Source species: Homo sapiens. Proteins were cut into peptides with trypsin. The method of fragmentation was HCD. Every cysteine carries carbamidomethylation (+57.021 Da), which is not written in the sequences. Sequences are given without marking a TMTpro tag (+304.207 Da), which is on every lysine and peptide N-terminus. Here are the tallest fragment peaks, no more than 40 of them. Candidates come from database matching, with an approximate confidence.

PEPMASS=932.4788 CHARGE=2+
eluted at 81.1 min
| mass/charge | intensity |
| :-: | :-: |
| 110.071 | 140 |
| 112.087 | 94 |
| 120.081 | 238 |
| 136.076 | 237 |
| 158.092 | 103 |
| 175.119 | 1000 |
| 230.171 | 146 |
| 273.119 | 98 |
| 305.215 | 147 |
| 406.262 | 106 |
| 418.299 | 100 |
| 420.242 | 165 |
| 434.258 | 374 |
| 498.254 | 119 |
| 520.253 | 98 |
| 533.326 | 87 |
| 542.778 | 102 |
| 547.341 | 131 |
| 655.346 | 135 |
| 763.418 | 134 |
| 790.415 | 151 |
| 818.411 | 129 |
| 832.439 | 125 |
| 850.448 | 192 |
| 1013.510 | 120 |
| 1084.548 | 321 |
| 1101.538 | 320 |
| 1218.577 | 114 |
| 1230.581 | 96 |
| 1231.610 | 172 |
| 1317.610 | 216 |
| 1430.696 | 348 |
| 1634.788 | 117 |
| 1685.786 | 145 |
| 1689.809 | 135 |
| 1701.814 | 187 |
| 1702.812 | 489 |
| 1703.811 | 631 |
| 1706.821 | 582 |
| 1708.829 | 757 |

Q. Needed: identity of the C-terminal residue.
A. Arginine (R).

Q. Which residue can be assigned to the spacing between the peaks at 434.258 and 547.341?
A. Subtraction gives 113.083, which matches the residue mass of leucine or isoleucine (L/I) (113.084).

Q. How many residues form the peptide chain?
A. 13 residues in total.

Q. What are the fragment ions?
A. {"y1": 175.119, "y4": 520.253, "y9": 1101.538, "y10": 1230.581, "y11": 1317.610, "y12": 1430.696, "b1": 434.258, "b2": 547.341, "b4": 763.418, "b5": 850.448, "b6": 1013.510, "b7": 1084.548, "b8": 1231.610, "y1-NH3": 158.092, "y2-NH3": 273.119, "b5-H2O": 832.439, "a1": 406.262, "R-NH3 immonium": 112.087, "F immonium": 120.081, "Y immonium": 136.076, "tag ion": 305.215}

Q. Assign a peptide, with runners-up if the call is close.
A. ELSESYAFLMVDR
Est. probability: 99%

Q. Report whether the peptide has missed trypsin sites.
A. None were missed.